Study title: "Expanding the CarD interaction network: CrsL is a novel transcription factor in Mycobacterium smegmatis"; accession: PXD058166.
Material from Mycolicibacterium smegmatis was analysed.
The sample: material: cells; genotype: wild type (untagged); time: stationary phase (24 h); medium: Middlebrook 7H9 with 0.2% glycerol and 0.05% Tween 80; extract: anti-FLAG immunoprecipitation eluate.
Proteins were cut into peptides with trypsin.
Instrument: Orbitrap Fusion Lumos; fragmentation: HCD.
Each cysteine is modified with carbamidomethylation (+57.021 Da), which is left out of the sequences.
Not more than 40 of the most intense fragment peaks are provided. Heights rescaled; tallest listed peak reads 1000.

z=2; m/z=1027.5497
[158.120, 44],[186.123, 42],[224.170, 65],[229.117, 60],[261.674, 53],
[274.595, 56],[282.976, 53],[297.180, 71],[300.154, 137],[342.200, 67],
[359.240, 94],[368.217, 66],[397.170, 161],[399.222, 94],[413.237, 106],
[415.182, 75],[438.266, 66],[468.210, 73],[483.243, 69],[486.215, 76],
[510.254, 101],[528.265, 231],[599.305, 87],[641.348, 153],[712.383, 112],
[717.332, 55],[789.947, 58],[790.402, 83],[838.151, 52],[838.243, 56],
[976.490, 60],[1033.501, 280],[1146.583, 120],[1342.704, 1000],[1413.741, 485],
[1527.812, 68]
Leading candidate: EVADLIAPVLGWSQTDIAR (0.99)
PTMs: none
Chemical formula: C92H148N24O29
Theoretical neutral mass: 2053.0844 Da
Intensity explained: 75%
Bonds covered: 11 of 18
Precursor neutral mass: 2053.085 Da
Fragment annotation:
| m/z | ion |
|---|---|
| 359.240 | y3 |
| 790.402 | y7 |
| 976.490 | y8 |
| 1033.501 | y9 |
| 1146.583 | y10 |
| 1342.704 | y12 |
| 1413.741 | y13 |
| 229.117 | b2 |
| 300.154 | b3 |
| 415.182 | b4 |
| 528.265 | b5 |
| 641.348 | b6 |
| 712.383 | b7 |
| 397.170 | b4-H2O |
| 510.254 | b5-H2O |
| 342.200 | int DLI |
| 399.222 | int VADL |
| 413.237 | int ADLI |